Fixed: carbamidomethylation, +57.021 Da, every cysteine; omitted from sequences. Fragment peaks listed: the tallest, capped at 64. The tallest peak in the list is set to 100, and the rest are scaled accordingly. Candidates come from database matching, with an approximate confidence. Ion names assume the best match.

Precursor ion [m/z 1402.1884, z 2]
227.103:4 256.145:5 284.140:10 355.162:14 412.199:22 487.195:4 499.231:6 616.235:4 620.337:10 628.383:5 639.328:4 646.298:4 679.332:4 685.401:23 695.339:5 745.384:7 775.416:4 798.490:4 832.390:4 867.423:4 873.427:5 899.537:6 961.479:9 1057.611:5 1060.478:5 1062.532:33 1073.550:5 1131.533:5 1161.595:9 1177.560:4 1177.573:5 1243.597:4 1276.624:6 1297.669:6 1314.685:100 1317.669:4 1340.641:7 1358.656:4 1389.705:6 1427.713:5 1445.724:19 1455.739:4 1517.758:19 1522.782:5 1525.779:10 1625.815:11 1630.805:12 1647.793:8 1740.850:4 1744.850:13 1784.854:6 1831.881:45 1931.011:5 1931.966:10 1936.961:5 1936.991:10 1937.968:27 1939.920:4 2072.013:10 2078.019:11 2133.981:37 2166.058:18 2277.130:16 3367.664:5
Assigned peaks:
- 628.383: y6
- 685.401: y7
- 798.490: y8
- 899.537: y9
- 1057.611: y11
- 1314.685: y13
- 1445.724: y14
- 1630.805: y16
- 1744.850: y17
- 1831.881: y18
- 2078.019: y20
- 639.328: b6
- 873.427: b8
- 1358.656: b13
- 1297.669: y13-NH3
- 1427.713: y14-H2O
- 1340.641: b13-H2O
- 412.199: PWQ internal
- 499.231: PWQS internal
- 646.298: PWQSF internal
Sequences that fit:
* AGVPWQSFVSNNAMPCGTTIGPITAAR (99%)
Modifications: only the fixed ones; Precursor mass error: +1.5 ppm; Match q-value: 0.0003; Protein match: Probable M18 family aminopeptidase 2 (apeB, A0ABY3Z2E8); Location: 365-391; Protein's organism: Streptomyces rimosus; Precursor neutral mass: 2802.362 Da; Order not fixed by the main ion series: A1-Q6, N12-A13, P15-C16, G17-T18, P22-R27

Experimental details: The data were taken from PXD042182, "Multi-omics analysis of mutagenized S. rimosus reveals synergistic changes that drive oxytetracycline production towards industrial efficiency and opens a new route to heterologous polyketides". Sample from Streptomyces rimosus subsp. rimosus. Experimental condition: material: cells. Proteins were digested with trypsin. Instrument used: Q Exactive HF. Peaks come from MaxQuant's processed lists, in which most multiply charged fragments are given as 1+.